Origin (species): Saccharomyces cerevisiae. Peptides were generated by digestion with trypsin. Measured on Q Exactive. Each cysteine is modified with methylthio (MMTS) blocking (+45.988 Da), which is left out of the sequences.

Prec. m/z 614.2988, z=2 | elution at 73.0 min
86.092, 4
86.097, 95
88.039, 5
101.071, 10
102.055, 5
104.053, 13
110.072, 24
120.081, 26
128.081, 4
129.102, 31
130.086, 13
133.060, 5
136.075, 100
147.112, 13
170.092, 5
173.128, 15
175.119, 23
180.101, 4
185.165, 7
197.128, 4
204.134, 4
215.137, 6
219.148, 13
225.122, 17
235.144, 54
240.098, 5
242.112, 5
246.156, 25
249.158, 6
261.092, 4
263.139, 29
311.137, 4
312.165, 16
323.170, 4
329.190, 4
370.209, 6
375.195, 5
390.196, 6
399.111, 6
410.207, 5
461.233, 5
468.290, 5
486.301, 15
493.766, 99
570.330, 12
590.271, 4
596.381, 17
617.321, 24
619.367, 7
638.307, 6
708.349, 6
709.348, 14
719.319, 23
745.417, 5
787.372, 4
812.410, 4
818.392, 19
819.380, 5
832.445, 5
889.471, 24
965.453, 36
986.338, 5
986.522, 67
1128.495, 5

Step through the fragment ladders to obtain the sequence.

The precursor sits at m/z 614.2988 with charge 2+, so the neutral mass is 1226.583 Da.

y ladder, read from the C-terminal end, beginning with water plus a proton (19.018):
y1 147.112: +128.094 = K
y3 390.196: +243.084 = a gap that could be D + Q, or E + N, or G + W
y4 461.233: +71.037 = A
y5 590.271: +129.038 = E
y6 719.319: +129.048 = E
y7 818.392: +99.073 = V
y8 965.453: +147.061 = F
Interval from the last y ion to the full peptide (MH+): 262.14 = a gap that could be V + Y

b ions: N-terminus first, starting mass one proton (1.007):
b2 263.139: +262.132 = a gap that could be V + Y
b3 410.207: +147.068 = F

Sequence with mass gaps: [262.132]FVEEA[243.084]K.

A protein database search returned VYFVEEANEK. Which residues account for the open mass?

262.132: VY, 262.132 by calculation
243.084: NE, 243.086 by calculation
The peptide's calculated mass is 1226.582 Da.

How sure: firm
Annotated peaks: [(102.055, "Imm-E"), (120.081, "Imm-F"), (129.102, "y1-H2O+"), (130.086, "y1-NH3+"), (136.075, "Imm-Y"), (147.112, "y1+"), (235.144, "a2+"), (263.139, "b2+"), (390.196, "y3+"), (410.207, "b3+"), (461.233, "y4+"), (590.271, "y5+"), (719.319, "y6+"), (818.392, "y7+"), (965.453, "y8+")]